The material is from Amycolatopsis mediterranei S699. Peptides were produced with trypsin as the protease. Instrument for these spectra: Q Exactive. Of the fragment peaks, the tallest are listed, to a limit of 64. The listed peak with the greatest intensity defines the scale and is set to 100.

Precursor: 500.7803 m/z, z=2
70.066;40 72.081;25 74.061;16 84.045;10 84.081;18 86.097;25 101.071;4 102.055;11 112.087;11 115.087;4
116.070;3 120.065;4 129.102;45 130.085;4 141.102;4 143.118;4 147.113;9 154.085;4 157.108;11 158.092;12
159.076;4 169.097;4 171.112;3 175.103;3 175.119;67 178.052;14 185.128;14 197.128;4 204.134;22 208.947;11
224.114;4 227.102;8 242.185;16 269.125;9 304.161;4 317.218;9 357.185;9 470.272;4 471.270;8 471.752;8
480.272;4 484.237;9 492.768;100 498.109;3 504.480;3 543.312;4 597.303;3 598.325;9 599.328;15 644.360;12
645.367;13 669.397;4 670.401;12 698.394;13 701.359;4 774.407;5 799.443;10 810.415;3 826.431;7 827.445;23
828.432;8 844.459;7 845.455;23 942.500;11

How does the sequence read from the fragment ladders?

Taking the precursor at m/z 500.7803 with its charge of 2+, we get a neutral mass of 999.546 Da.

y series, read from the C-terminus, beginning at water plus a proton (19.018):
y1 175.119: +156.101 = R
y2 304.161: +129.042 = E
y? 644.360: +340.199 = residues left unassigned
y? 844.459: +200.099 = possibly A + E, or L/I + S, or T + V
Final y -> MH+: 156.09 = R

Here is the b series, read from the N-terminus and starting from a proton (1.007):
b? 357.185: +356.178 = residues left unassigned
b? 470.272: +113.087 = L/I
b? 598.325: +128.053 = Q
b? 826.431: +228.106 = possibly D + L/I, or E + V, or M + P
Remaining mass between the last b ion and MH+ - H2O: 156.11 = R

Joining the ladders at b 598.325 and y 304.161: 99.07 = V

Sequence with mass gaps: R<200.099>LQVER. L is written for L/I.

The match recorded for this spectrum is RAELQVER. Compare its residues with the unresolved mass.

200.099: AE, 200.080 by calculation
Whole peptide: calculated 999.546 Da, measured 999.546.

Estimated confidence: 99%
Peak identities: y1 at 175.12, y2 at 304.16, y5 at 644.36, y7 at 844.46, b3 at 357.19, b4 at 470.27, b5 at 598.33, b7 at 826.43, y1-H2O at 157.11, y1-NH3 at 158.09, imm. V at 72.08, imm. E-H2O at 84.05, imm. L/I at 86.10, imm. Q at 101.07, imm. E at 102.06, imm. R-NH3 at 112.09